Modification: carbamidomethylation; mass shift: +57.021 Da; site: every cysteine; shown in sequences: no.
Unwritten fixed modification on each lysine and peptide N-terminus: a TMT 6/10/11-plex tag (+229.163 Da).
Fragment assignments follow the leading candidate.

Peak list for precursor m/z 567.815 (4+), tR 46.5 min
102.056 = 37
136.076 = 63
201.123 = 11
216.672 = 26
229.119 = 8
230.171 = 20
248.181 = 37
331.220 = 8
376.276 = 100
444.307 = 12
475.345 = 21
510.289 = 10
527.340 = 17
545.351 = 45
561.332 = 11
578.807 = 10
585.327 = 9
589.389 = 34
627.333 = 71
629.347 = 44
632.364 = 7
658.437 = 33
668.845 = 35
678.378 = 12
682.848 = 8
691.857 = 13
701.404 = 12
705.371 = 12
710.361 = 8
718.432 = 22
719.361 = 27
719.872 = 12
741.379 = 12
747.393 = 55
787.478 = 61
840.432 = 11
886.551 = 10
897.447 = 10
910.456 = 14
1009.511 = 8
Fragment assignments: 102.056 [imm. E], 201.123 [EV-28 internal], 229.119 [EV internal], 230.171 [tag ion], 331.220 [b(1)], 376.276 [y(1)], 444.307 [b(2)], 475.345 [y(2)], 527.340 [b(3)-18], 545.351 [b(3)], 578.807 [y(8)^2], 589.389 [y(3)], 627.333 [y(9)^2], 658.437 [b(4)], 682.848 [y(10)-18^2], 691.857 [y(10)^2], 701.404 [y(4)-17], 718.432 [y(4)], 787.478 [b(5)], 886.551 [b(6)]
Possible peptides:
1. TITLEVEPSDTIENVK with a sodium ion in place of a proton (+21.982 Da); the site is not settled [0.90]

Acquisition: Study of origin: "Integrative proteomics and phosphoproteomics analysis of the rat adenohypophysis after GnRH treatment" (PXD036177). The analysed material came from Rattus norvegicus. Protein digestion was performed with trypsin. The mass spectrometer used was Q Exactive HF, with HCD as the fragmentation method.